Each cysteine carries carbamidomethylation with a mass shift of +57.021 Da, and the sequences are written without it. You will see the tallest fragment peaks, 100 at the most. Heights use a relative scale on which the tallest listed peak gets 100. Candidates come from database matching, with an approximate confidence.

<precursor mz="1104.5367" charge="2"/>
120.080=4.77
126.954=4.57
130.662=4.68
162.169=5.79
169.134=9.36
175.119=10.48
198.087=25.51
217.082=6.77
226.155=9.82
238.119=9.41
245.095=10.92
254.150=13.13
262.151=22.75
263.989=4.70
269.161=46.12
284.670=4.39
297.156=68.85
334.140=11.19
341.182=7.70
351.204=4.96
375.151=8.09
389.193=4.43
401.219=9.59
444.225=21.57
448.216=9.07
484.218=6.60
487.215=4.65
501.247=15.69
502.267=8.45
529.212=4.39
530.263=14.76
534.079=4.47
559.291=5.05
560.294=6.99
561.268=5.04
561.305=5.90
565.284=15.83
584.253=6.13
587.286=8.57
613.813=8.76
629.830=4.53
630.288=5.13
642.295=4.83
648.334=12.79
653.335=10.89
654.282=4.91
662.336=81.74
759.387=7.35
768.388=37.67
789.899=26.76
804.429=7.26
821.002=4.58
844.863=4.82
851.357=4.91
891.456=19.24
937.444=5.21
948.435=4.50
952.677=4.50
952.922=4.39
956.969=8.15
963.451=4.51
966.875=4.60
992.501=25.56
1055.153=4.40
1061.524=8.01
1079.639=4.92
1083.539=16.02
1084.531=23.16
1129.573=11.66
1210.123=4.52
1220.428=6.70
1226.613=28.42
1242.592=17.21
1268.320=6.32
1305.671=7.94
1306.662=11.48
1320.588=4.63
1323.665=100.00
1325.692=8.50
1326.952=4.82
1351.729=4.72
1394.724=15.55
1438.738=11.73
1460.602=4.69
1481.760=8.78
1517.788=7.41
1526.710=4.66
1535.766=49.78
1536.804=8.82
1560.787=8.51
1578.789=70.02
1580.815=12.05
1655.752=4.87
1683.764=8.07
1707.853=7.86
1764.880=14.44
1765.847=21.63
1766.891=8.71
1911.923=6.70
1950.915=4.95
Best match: (+43.01)-GPVFGEPSAPPHTSGVSLGESR (high, 99%)
Modifications: carbamylation on the N-terminus | Monoisotopic mass: 2207.0607 Da | Error: -0.8 ppm | Matched intensity: 57% | Backbone bonds with an ion: 17 of 21 | Protein's organism: Homo sapiens | Order not shown by the fragments: G1-P2, P7-S8, G15-V16, G19-E20
What each peak is: 120.080 -> immonium F | 175.119 -> y1+ | 198.087 -> b2+ | 217.082 -> int ES | 262.151 -> y2+ | 269.161 -> a3+ | 297.156 -> b3+ | 334.140 -> int FGE | 401.219 -> int PVFG | 444.225 -> b4+ | 448.216 -> y4+ | 501.247 -> b5+ | 530.263 -> int PVFGE | 561.305 -> y5+ | 565.284 -> y11++ | 613.813 -> y12++ | 630.288 -> b6+ | 648.334 -> y6+ | 653.335 -> y13-H2O++ | 662.336 -> y13++ | 789.899 -> y16++ | 804.429 -> y8+ | 891.456 -> y9+ | 992.501 -> y10+ | 1129.573 -> y11+ | 1226.613 -> y12+ | 1305.671 -> y13-H2O+ | 1323.665 -> y13+ | 1394.724 -> y14+ | 1560.787 -> y16-H2O+ | 1578.789 -> y16+ | 1707.853 -> y17+ | 1911.923 -> y19+

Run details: Source species: Homo sapiens. Conditions of this sample: clinical group: histologically normal; time: adult; material: monocytes; extract: basic reversed-phase peptide fractionation; method: basic reversed-phase fractionation, LTQ Orbitrap Elite; fraction: 09. Enzyme: trypsin. The fragmentation method was HCD.